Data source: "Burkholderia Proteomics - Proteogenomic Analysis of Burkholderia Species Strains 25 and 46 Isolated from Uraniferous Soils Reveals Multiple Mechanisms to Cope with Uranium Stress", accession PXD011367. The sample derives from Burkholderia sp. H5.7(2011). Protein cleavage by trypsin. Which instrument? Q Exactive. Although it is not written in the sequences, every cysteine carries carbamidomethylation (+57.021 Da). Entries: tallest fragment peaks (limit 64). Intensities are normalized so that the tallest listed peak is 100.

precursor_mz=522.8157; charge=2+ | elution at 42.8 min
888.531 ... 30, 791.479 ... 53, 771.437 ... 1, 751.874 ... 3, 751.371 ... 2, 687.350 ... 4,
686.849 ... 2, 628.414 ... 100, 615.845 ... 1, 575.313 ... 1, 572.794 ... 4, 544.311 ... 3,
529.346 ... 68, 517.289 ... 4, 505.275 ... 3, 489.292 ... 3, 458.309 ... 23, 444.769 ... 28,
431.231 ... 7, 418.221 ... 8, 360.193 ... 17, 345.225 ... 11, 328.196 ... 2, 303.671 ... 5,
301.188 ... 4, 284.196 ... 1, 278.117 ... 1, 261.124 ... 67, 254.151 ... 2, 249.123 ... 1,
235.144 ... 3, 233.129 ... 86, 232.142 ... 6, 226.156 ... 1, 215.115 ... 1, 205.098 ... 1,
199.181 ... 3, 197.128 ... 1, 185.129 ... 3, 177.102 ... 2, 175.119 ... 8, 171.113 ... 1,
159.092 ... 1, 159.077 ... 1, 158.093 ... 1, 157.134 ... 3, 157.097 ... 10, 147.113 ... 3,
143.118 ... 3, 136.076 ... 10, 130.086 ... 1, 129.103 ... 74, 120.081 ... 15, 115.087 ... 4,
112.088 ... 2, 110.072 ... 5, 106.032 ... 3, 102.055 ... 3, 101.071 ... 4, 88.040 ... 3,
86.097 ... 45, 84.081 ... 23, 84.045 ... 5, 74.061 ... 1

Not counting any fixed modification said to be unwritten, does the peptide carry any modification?
No, none.

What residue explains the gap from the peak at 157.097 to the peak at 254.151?
The spacing comes out at 97.054. That corresponds to proline (P), residue mass 97.053.

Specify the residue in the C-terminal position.
Arginine (R).

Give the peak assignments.
175.119: y1 +R; 232.142: y2 +G; 345.225: y3 +L; 458.309: y4 +L; 529.346: y5 +A; 628.414: y6 +V; 791.479: y7 +Y; 888.531: y8 +P; 444.769: y8++; 157.097: b2 +GV; 254.151: b3 +P; 158.093: y1-NH3; 215.115: y2-NH3; 328.196: y3-NH3; 129.103: a2; 226.156: a3; 143.118: int. VA-CO; 157.134: int. AL-CO; 171.113: int. VA; 185.129: int. AL; 197.128: int. VP; 233.129: int. PY-CO; 261.124: int. PY; 284.196: int. VAL; 360.193: int. VPY; 431.231: int. PYVA; 544.311: int. PYVAL; 86.097: imm L/I; 112.088: imm R-NH3; 136.076: imm Y

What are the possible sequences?
- GVPYVALLGR (0.99)